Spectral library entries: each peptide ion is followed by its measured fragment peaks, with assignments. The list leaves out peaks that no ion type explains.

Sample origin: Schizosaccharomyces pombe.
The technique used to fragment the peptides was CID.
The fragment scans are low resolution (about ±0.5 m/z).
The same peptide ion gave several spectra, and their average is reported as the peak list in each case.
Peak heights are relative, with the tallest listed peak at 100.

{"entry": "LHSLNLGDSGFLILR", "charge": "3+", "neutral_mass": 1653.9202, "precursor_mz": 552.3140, "data": {"175.00": [10, "y1"],"288.20": [39, "y2"],"401.40": [99, "y3"],"426.00": [15, "b8(2+)"],"469.50": [42, "b9(2+)"],"497.90": [27, "b10(2+)"],"514.50": [100, "y4"],"562.50": [53, "b11-H2O(2+)"],"571.40": [43, "b11(2+)"],"619.10": [65, "b12-H2O(2+)"],"627.90": [79, "b12(2+)"],"661.50": [59, "y5"],"675.60": [45, "b13-H2O(2+)"],"684.60": [54, "b13(2+)"],"718.50": [42, "y6"],"735.60": [15, "b7"],"741.20": [46, "b14(2+)"],"805.40": [13, "y7"],"920.50": [10, "y8"]}}
Confidence: 0.99